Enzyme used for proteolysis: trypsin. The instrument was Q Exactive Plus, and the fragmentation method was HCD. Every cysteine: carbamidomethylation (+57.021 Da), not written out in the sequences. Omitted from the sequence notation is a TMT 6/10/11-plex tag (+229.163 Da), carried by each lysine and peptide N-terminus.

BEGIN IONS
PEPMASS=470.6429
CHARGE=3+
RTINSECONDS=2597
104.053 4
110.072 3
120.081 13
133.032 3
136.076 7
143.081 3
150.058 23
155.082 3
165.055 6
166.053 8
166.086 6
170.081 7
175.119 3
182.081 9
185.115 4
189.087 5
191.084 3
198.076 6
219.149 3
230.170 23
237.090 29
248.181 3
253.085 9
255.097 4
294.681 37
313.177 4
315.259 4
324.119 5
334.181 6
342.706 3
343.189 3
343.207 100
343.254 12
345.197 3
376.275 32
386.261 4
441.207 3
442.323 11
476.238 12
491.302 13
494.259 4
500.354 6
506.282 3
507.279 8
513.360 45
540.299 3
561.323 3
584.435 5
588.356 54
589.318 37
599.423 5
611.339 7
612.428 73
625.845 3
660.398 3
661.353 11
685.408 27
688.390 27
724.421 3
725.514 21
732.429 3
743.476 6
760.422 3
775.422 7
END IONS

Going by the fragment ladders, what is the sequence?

The precursor is at m/z 470.6429, its charge is 3+, and its neutral mass is 1408.907 Da.

y series, read from the C-terminus, beginning at water plus a proton (19.018):
y1 376.275: +357.257 = K(+229.16)
y2 491.302: +115.027 = D
y3 588.356: +97.054 = P
y4 685.408: +97.052 = P
Whole peptide (MH+) minus the last y ion: 724.51 = an unresolved gap

For the b series, read from the N-terminus and start from a proton (1.007):
b1 343.254: +342.247 = L/I with the terminal +229.16
b2 442.323: +99.069 = V
b3 513.360: +71.037 = A
b4 612.428: +99.068 = V
b5 725.514: +113.086 = L/I

The match is the peptide IVAVIPPDK. Its calculated mass is 1408.906 Da. The mass differences alone cannot distinguish L from I.

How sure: 99%
Ion assignments:
| m/z | ion |
|---|---|
| 343.207 | y4^2+ |
| 612.428 | b4 |
| 588.356 | y3 |
| 513.360 | b3 |
| 294.681 | y3^2+ |
| 376.275 | y1 |
| 685.408 | y4 |
| 230.170 | intact tag |
| 725.514 | b5 |
| 491.302 | y2 |
| 343.254 | b1 |
| 442.323 | b2 |
| 584.435 | a4 |
| 315.259 | a1 |